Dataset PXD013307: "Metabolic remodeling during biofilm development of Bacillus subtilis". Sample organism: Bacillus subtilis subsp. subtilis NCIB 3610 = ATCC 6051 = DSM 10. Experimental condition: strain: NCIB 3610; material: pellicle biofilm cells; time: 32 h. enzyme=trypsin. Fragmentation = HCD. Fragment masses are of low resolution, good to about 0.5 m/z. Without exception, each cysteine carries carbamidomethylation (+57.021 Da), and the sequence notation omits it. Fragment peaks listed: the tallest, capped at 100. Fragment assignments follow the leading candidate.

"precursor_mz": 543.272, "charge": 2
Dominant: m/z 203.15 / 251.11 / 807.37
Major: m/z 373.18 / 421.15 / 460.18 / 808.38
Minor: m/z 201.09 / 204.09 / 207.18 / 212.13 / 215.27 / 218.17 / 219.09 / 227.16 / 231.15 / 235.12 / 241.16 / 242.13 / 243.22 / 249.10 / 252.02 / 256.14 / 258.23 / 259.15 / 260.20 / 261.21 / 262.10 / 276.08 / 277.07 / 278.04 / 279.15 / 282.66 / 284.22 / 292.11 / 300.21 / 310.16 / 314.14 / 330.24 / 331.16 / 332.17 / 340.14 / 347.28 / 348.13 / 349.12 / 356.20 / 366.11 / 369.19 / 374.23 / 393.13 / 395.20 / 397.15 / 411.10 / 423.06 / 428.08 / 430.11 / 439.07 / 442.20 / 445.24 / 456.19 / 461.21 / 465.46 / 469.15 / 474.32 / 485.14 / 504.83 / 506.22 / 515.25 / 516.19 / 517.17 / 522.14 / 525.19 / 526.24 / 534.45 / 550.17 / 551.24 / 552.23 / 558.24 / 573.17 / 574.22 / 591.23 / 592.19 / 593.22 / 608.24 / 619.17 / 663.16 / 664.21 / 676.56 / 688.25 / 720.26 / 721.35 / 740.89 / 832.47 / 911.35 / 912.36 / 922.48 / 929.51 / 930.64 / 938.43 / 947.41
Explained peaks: y2 at 276.08, y3 at 373.18, y4 at 460.18, y5 at 573.17, y6 at 720.26, y7 at 807.37, y8 at 938.43, b2 at 279.15, b3 at 366.11, y4-H2O at 442.20, b3-H2O at 348.13, b5-H2O at 608.24, a2 at 251.11, a4 at 485.14, precursor-H2O 2+ at 534.45, y3 M+1 at 374.23, y4 M+1 at 461.21, y5 M+1 at 574.22, y6 M+1 at 721.35, y7 M+1 at 808.38
Rank 1: FMSFISPEK
ID confidence: 99%
Alternative assignments: -
Modified residues: none
Intensity explained: 38%
Precursor neutral mass: 1084.529 Da